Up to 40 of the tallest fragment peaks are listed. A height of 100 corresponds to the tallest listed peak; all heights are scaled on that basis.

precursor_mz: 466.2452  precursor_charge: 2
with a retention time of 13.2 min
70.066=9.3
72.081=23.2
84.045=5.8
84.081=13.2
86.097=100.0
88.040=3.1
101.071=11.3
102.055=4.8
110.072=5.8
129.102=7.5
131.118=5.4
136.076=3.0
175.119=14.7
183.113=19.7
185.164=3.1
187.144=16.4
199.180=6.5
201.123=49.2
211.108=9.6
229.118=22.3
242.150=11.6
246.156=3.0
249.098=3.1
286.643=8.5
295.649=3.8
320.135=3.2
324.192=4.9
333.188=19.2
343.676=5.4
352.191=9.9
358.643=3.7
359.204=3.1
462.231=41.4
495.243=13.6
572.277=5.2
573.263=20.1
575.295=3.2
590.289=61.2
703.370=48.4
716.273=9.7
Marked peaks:
y1 +R: 175.119
y2 +A: 246.156
y3 +S: 333.188
y4 +E: 462.231
y5 +Q: 590.289
y5++: 295.649
y6 +I: 703.370
y6++: 352.191
b2 +EV: 229.118
y5-H2O: 572.277
y5-NH3: 573.263
y5-H2O++: 286.643
y6-NH3++: 343.676
b2-H2O: 211.108
b3-H2O: 324.192
a1: 102.055
a2: 201.123
IQ internal: 242.150
Imm-V: 72.081
Imm-E-H2O: 84.045
Imm-L/I: 86.097
Imm-Q: 101.071
Candidate peptides: {"EVIQESAR": "very high, 99%"}
Chemical formula: C38H66N12O15
Theoretical neutral mass: 930.4771 Da
Error: -1.3 ppm
Backbone bonds with an ion: 6 of 7
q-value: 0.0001
From protein: Translin (NEZAVI_LOCUS10616, A0A9P0HGH4)
Residues: 27-34
Neutral mass: 930.476 Da

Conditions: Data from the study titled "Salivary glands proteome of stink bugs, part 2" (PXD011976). Organism: Nezara viridula. Sample conditions: material: salivary glands; sex and stage: mature female; extract: soluble protein extract, trypsin digest. Proteolysis was carried out with trypsin. The instrument in this experiment was Q Exactive Plus.